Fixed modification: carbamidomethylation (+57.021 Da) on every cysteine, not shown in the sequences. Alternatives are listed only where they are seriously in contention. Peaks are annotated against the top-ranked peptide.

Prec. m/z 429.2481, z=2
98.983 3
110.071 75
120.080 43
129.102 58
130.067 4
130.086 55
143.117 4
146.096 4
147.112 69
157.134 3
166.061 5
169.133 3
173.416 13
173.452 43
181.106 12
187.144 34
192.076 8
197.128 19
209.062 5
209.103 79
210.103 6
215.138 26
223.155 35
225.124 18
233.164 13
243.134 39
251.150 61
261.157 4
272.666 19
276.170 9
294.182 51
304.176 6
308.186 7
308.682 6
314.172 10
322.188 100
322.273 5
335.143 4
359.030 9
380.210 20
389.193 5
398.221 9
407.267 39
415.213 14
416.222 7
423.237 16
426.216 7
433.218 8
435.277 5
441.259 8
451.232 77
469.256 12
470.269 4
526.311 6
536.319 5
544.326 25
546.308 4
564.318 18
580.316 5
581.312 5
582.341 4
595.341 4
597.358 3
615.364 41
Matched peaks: 147.112 (y1 +K), 294.182 (y2 +F), 407.267 (y3 +L), 544.326 (y4 +H), 272.666 (y4++), 615.364 (y5 +A), 308.186 (y5++), 243.134 (b2 +IE), 314.172 (b3 +A), 451.232 (b4 +H), 564.318 (b5 +L), 129.102 (y1-H2O), 130.086 (y1-NH3), 276.170 (y2-H2O), 225.124 (b2-H2O), 433.218 (b4-H2O), 546.308 (b5-H2O), 215.138 (a2), 423.237 (a4), 536.319 (a5), 209.103 (int. AH), 223.155 (int. HL-CO), 251.150 (int. HL), 322.188 (int. AHL), 398.221 (int. HLF), 469.256 (int. AHLF), 110.071 (imm H), 120.080 (imm F)
Candidate: IEAHLFK
Estimated confidence: 35%
Competing matches: IEALHFK, 35%
Two adjacent residues could be the other way round.
Precursor neutral mass: 856.482 Da

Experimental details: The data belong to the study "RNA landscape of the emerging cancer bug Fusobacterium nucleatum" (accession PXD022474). Taxonomy: Fusobacterium nucleatum subsp. nucleatum ATCC 23726. Recorded for this sample: strain: ATCC 23726. Protease used: trypsin. Fragmentation: HCD; instrument: Orbitrap Fusion.